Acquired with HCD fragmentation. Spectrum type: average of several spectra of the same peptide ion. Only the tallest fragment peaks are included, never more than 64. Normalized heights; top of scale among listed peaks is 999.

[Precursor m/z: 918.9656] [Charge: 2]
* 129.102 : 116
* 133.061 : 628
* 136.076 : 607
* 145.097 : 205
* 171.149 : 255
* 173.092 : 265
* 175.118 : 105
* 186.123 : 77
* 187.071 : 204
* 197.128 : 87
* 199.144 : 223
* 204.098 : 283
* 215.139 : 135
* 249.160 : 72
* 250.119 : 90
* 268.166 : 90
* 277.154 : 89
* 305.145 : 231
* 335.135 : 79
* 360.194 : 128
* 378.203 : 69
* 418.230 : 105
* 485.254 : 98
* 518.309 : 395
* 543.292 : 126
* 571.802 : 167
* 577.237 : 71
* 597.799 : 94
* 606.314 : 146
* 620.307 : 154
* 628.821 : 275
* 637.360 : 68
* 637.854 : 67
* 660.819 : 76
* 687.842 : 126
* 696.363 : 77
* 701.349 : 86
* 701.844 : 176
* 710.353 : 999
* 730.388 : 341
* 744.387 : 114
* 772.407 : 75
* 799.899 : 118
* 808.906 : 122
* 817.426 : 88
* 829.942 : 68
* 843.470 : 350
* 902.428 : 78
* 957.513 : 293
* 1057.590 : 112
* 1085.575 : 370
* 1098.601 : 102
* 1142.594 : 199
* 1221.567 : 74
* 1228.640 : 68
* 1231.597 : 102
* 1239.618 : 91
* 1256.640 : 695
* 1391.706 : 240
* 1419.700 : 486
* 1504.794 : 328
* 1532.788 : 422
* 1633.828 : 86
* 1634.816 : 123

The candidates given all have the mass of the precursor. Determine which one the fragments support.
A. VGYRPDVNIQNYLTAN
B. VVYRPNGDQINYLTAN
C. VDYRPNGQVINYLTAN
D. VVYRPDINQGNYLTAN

Answer: D
Matched b and y fragment ions: 13 for A, 15 for B, 14 for C and 20 for D.

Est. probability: 99%
Ions assigned: y(1) = 133.061 | y(2) = 204.098 | y(3) = 305.145 | y(4) = 418.230 | b(2) = 199.144 | b(4) = 518.309 | b(6) = 730.388 | b(7) = 843.470 | b(8) = 957.513 | b(9) = 1085.575 | b(9)++ = 543.292 | b(10) = 1142.594 | b(10)++ = 571.802 | b(11) = 1256.640 | b(11)++ = 628.821 | b(12) = 1419.700 | b(12)++ = 710.353 | b(13) = 1532.788 | b(14) = 1633.828 | b(14)++ = 817.426 | y(2)-NH3 = 187.071 | b(11)-NH3 = 1239.618 | b(11)-NH3++ = 620.307 | b(12)-H2O++ = 701.349 | b(12)-NH3++ = 701.844 | b(14)-NH3++ = 808.906 | a(2) = 171.149 | a(9) = 1057.590 | a(11) = 1228.640 | a(12) = 1391.706 | a(13) = 1504.794 | TA-CO internal = 145.097 | TA internal = 173.092 | LT-H2O internal = 197.128 | LT internal = 215.139 | YL-CO internal = 249.160 | YL internal = 277.154 | GNY internal = 335.135 | YLT-H2O internal = 360.194 | YLT internal = 378.203 | Y immonium = 136.076 | b(14) iso1 = 1634.816